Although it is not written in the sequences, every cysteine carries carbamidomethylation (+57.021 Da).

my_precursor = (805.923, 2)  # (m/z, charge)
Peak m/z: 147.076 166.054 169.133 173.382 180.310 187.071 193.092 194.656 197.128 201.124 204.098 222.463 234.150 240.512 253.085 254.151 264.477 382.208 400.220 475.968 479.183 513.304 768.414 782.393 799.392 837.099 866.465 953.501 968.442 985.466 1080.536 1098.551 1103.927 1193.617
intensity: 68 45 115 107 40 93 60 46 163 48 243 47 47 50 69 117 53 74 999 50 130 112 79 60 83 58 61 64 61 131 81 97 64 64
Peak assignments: y1 at 147.076; int(PV-CO) at 169.133; y2-NH3 at 187.071; int(PV) at 197.128; y2 at 204.098; int(PVG) at 254.151; y4-H2O at 382.208; y4 at 400.220; y5 at 513.304; b8 at 799.392; b10-NH3 at 968.442; b10 at 985.466; b11-H2O at 1080.536; b11 at 1098.551; b12-H2O at 1193.617
Proposed sequence: INSEGAQVGELLPVGQ (0.90)
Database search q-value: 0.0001; Organism: Ferrimicrobium acidiphilum; Stretches of unproven order: I1-V8, G9-E10, P13-V14

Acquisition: Sample origin: Ferrimicrobium acidiphilum DSM 19497. Conditions of this sample: strain: DSM 19497; material: cells. Proteolytic enzyme: trypsin. Recorded with HCD fragmentation (instrument: Orbitrap Fusion).